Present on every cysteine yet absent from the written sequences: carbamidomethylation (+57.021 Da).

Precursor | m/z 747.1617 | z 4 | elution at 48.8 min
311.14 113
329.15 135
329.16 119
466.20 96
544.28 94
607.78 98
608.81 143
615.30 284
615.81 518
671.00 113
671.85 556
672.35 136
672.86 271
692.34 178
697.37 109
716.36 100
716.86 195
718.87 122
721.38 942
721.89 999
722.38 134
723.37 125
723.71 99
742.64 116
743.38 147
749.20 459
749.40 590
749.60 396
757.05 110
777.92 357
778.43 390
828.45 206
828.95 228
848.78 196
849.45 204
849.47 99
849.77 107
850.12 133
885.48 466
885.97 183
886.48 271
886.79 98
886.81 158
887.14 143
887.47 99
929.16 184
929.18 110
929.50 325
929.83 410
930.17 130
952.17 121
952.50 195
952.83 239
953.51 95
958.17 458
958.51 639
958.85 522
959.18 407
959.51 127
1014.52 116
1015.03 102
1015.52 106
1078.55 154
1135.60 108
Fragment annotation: {"615.30": "y(11)^2", "671.85": "y(12)^2", "721.89": "y(13)^2", "778.43": "y(14)^2", "828.95": "y(15)^2", "885.48": "y(16)^2", "1014.52": "y(18)^2", "1078.55": "y(19)^2", "1135.60": "y(20)^2", "929.50": "y(24)^3", "958.17": "y(25)^3", "329.15": "b(3)", "958.51": "b(8)", "544.28": "b(9)^2", "608.81": "b(10)^2", "716.36": "b(12)^2", "952.50": "b(16)^2", "311.14": "b(3)-H2O or y(6)^2", "742.64": "precursor-H2O^4"}
Potential peptides:
- ISQIFKIQEENTIVLFGFRTKFGGGR, 0.99
Modified residues: none
Precursor error: -2.0 ppm
Cleavages seen: 14 of 25
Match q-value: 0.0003
Protein: 40S small subunit ribosomal protein eS24 (A0A7L5NWP1)

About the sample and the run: The material is from Euglena gracilis. Recorded for this sample: strain: NIES-48; material: cells; treatment: anaerobic (sealed, dark, no shaking, 2 days); medium: nitrogen-free modified Cramer-Myers medium pH 3.5; extract: K-epsilon-GG ubiquitin remnant peptide enrichment; method: timsTOF HT, 60 min gradient, DDA. Digestion enzyme: trypsin. Low-resolution MS/MS; allow 0.5 m/z on fragment masses.